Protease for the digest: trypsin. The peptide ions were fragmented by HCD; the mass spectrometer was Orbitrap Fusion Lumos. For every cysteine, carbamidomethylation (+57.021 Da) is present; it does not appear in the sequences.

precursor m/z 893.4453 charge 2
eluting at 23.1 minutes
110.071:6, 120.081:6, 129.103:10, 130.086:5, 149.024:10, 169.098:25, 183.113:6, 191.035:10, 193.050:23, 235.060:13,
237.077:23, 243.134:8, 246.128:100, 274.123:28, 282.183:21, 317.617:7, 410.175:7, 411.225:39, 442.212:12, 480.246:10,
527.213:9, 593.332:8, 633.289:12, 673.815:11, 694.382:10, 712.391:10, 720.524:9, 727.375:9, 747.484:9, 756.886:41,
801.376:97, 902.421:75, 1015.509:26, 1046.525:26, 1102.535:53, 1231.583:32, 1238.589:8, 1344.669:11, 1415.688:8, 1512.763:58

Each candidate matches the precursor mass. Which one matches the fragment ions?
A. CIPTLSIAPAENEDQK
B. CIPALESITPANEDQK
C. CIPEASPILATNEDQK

CIPALESITPANEDQK (B). b and y ions that find a matching peak: 5 for A, 12 for B and 5 for C.

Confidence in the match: almost certain
Ions assigned: {"y5": 633.289, "y7": 801.376, "y8": 902.421, "y9": 1015.509, "y10": 1102.535, "y11": 1231.583, "y12": 1344.669, "y13": 1415.688, "y14": 1512.763, "y14++": 756.886, "b2": 274.123, "b4": 442.212, "y1-H2O": 129.103, "y1-NH3": 130.086, "a2": 246.128, "internal PA": 169.098, "internal LE": 243.134, "internal IPA": 282.183, "internal PALE": 411.225, "internal PANED": 527.213}